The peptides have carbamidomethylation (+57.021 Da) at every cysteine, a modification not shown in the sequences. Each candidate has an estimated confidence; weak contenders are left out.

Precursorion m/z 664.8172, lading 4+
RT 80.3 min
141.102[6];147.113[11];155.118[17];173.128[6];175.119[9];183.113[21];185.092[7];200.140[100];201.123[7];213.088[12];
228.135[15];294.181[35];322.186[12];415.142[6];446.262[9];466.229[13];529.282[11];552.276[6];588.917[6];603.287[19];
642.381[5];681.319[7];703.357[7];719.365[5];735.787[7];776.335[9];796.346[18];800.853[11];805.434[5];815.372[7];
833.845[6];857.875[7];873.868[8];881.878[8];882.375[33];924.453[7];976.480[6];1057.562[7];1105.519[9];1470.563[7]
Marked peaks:
mz,ion
175.119,y1
322.186,y2
552.276,y4
681.319,y5
796.346,y6
800.853,y13^2
857.875,y14^2
642.381,b6
Possible sequences: {"KLTALDYHNPTGFNCKDETEFR": "90%"}
PTMs: only the fixed ones | Formula: C116H174N32O38S | Calculated monoisotopic mass: 2655.2388 Da | Mass error: +0.4 ppm | Matched intensity: 15% | Backbone bonds with an ion: 8 of 21

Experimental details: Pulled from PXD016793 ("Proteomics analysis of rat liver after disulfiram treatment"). Source organism: Rattus norvegicus. Experimental condition: strain: Sprague-Dawley; material: liver; treatment: disulfiram; dose: 100 mg/kg body weight; medium: standard diet; time: 12 weeks. Protein digestion was performed with trypsin. Spectra were acquired by HCD fragmentation; the instrument was Q Exactive.